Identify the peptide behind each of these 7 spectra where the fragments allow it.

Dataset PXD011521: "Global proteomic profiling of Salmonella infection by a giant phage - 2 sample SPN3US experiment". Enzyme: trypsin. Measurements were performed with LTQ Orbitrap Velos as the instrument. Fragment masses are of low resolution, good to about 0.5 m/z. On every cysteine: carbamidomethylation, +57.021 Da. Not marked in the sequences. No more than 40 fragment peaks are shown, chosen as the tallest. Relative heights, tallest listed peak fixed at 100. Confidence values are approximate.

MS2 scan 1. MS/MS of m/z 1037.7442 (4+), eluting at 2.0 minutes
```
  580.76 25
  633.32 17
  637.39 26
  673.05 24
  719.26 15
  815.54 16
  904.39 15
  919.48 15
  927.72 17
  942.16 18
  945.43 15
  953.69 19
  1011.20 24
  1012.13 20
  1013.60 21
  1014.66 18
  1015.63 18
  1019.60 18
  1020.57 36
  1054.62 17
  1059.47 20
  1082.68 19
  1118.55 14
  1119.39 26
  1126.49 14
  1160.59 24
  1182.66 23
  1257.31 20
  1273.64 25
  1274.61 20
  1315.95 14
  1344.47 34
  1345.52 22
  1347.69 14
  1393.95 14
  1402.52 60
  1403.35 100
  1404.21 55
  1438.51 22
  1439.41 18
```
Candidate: NEQM(ox)AELLSGALAPETLAESFIAVCGEQLDEN(deam)GQNLIR (confidence 45%); else NEQM(ox)AELLSGALAPETLAESFIAVCGEQLDENGQN(deam)LIR (confidence 10%); else NEQM(ox)AELLSGALAPETLAESFIAVCGEQLDENGQ(deam)NLIR (confidence 5%)
Positional isomers that this scan does not fully resolve.
Matched peaks under the best match: 719.26: b6+ | 815.54: y7+ | 945.43: b8+ | 1059.47: y9+ | 1082.68: y19++ | 1160.59: b11+ | 1182.66: y21++ | 1273.64: b12+ | 1274.61: b12+ 13C | 1344.47: b13+ | 1345.52: b13+ 13C | 1402.52: y25++ | 1438.51: y26++

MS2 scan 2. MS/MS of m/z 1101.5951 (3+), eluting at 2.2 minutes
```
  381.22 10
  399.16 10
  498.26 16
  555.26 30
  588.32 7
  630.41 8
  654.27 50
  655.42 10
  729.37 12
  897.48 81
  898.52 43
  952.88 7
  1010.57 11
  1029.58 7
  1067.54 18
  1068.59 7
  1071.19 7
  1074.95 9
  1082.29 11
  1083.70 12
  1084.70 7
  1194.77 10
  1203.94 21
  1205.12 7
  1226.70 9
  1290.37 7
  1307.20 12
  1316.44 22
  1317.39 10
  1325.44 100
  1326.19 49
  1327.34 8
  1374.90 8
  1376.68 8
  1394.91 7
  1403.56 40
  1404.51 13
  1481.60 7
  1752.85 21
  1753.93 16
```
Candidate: (fo)-IVTGVGVPQITAVSDAVEALEGTGIPVIADGGIR (confidence 40%)
Matched peaks: 381.22: b4-H2O+ | 399.16: b4+ | 498.26: b5+ | 555.26: b6+ | 588.32: y6+ | 654.27: b7+ | 655.42: b7+ 13C | 897.48: y9+ | 898.52: y9+ 13C | 1010.57: y10+ | 1067.54: y11+ | 1068.59: y11+ 13C | 1194.77: b25-H2O++ | 1203.94: b25++ or y25-H2O++ | 1316.44: y27-H2O++ | 1325.44: y27++ | 1374.90: y28++ | 1394.91: y29-NH3++ | 1403.56: y29++ | 1481.60: y31++

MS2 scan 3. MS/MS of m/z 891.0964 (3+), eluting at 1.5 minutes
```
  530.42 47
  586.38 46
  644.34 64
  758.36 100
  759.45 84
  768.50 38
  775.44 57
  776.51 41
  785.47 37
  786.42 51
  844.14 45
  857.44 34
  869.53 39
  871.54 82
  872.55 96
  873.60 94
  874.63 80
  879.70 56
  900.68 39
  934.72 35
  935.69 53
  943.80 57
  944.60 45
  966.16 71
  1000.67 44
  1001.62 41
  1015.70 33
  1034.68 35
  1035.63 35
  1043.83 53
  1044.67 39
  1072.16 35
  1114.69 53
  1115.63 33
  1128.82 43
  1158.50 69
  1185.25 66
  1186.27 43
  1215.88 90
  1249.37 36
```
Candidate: N(deam)ANDGISIAQTTEGALNEINNNLQR (confidence 60%); else NAN(deam)DGISIAQTTEGALNEINNNLQR (confidence 25%)
Positional isomers that this scan does not fully resolve.
Matched peaks under the best match: 530.42: y4+ | 586.38: b6+ | 644.34: y5+ | 758.36: y6+ | 786.42: b8+ | 844.14: y15++ | 857.44: b9+ | 871.54: y7+ | 943.80: y17++ | 1000.67: y8+ | 1043.83: y19++ | 1114.69: y9+ | 1115.63: y9+ 13C | 1128.82: y21++ or b22++ | 1185.25: b23++ | 1249.37: b24++

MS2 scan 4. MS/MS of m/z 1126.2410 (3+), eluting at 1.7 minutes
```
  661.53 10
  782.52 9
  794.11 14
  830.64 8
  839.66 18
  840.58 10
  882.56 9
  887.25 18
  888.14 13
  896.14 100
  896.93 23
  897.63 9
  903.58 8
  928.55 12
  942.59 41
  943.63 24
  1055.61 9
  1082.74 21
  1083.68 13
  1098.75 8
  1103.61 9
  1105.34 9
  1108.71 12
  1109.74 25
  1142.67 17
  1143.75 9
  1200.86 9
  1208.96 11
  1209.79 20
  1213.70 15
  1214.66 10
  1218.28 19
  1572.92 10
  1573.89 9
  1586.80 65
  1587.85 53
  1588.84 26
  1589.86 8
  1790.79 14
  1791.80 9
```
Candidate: HHQTYVNNANAALENLPEFASLPVE(me)ELITK (confidence 20%); else HHQTYVNNANAALENLPEFASLPVEE(me)LITK (confidence 20%)
Positional isomers that this scan does not fully resolve.
Matched peaks under the best match: 661.53: b12++ | 782.52: b14++ | 794.11: y14++ | 839.66: b15++ | 896.14: b16++ | 942.59: y8+ | 943.63: y8+ 13C | 1055.61: y9+ | 1082.74: b19++ | 1142.67: y10+ | 1143.75: y10+ 13C | 1213.70: y11+ | 1214.66: y11+ 13C | 1218.28: b22++ | 1586.80: y14+ | 1587.85: y14+ 13C | 1790.79: b16+ | 1791.80: b16+ 13C

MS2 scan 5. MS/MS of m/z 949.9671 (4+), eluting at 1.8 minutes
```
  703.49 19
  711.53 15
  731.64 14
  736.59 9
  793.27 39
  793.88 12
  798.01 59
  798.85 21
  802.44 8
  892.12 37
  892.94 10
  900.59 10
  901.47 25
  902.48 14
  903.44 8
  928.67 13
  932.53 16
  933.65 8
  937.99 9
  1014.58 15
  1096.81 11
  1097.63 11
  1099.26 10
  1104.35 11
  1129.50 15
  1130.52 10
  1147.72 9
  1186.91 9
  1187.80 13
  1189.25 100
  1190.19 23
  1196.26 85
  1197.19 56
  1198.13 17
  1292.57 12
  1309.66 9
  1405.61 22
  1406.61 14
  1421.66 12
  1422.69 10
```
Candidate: GVQAM(ox)LDAVIDYLPSPVDVPAINGILDDGKDTP(ox)AER (confidence 15%); else GVQAM(ox)LDAVIDYLPSP(ox)VDVPAINGILDDGKDTPAER (confidence 5%); else GVQAM(ox)LDAVIDYLPSPVDVP(ox)AINGILDDGKDTPAER (confidence 5%); else GVQAM(ox)LDAVIDYLP(ox)SPVDVPAINGILDDGKDTPAER (confidence 5%)
Positional isomers that this scan does not fully resolve.
Matched peaks under the best match: 798.01: y23+++ | 802.44: b8+ | 901.47: b9+ | 902.48: b9+ 13C | 928.67: y26+++ | 1014.58: b10+ | 1129.50: b11+ | 1130.52: b11+ 13C | 1189.25: b23-H2O++ | 1196.26: y23++ | 1292.57: b12+ | 1405.61: b13+ | 1406.61: b13+ 13C

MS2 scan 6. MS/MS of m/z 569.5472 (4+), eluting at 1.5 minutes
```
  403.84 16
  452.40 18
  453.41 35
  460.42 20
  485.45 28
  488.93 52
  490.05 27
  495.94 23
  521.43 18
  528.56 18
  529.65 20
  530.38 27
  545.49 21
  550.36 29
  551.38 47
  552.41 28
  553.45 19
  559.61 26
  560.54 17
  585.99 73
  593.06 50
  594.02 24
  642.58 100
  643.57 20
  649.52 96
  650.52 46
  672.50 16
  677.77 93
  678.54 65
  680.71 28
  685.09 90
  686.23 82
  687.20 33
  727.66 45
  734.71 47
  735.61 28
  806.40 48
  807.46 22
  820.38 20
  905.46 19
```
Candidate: SELEAFEVALENVRP(ox)TVEVK (confidence 25%)
Matched peaks: 529.65: y9++ | 530.38: b5+ | 545.49: b10++ | 806.40: b7+ | 807.46: b7+ 13C | 905.46: b8+

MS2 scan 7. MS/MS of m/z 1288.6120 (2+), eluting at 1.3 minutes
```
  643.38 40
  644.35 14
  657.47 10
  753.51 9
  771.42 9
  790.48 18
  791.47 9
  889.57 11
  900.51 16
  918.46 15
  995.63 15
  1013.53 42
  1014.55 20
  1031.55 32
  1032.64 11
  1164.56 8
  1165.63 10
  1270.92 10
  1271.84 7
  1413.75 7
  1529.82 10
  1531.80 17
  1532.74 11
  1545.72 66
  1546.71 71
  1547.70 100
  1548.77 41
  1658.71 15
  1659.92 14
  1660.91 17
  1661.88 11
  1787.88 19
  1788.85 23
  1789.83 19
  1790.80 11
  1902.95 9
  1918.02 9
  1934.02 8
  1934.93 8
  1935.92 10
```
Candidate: TTDVTGTIELPEGVE(me)MVM(ox)PGDNIK (confidence 30%); else TTDVTGTIELPE(me)GVEMVM(ox)PGDNIK (confidence 10%)
Positional isomers that this scan does not fully resolve.
Matched peaks under the best match: 643.38: y6+ | 644.35: y6+ 13C | 771.42: b8-H2O+ | 790.48: y7+ | 791.47: y7+ 13C | 889.57: y8+ | 900.51: b9-H2O+ | 918.46: b9+ | 1013.53: b10-H2O+ | 1014.55: b10-H2O+ 13C | 1031.55: b10+ | 1032.64: b10+ 13C | 1413.75: b14+ | 1545.72: y14+ | 1546.71: y14+ 13C | 1658.71: y15+ | 1787.88: y16+ | 1788.85: y16+ 13C | 1934.02: b18+ | 1934.93: b18+ 13C